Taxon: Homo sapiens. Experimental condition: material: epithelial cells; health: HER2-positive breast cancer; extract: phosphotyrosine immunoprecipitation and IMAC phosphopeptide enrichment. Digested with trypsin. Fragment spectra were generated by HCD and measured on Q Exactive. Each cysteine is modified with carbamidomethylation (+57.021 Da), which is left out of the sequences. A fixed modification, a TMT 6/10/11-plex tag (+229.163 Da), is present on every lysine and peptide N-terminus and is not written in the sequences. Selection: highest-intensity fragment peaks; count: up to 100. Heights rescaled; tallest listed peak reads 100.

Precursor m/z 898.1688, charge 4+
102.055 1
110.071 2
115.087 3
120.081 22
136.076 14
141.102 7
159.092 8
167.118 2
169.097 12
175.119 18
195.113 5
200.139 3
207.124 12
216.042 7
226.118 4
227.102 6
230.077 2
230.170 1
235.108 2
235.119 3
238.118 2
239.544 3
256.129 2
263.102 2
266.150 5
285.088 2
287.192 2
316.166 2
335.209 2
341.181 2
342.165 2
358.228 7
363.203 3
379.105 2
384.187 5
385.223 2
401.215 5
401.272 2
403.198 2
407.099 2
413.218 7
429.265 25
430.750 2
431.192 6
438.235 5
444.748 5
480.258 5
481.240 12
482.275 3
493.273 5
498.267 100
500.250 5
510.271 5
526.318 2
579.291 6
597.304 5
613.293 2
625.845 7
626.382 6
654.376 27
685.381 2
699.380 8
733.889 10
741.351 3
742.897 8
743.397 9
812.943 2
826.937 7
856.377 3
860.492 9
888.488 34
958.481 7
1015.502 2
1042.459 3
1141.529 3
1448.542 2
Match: ESGNALDYQEEAGRPLRETHHNDQDPEPR
Confidence: low
Precursor neutral mass: 3588.646 Da
Assigned peaks: 102.06 is imm E, 110.07 is imm H, 136.08 is imm Y, 175.12 is y1, 230.17 is whole tag, 384.19 is y3-NH3, 401.22 is y3, 480.26 is y4-H2O, 481.24 is y4-NH3, 498.27 is y4, 613.29 is y5, 741.35 is y6, 856.38 is y7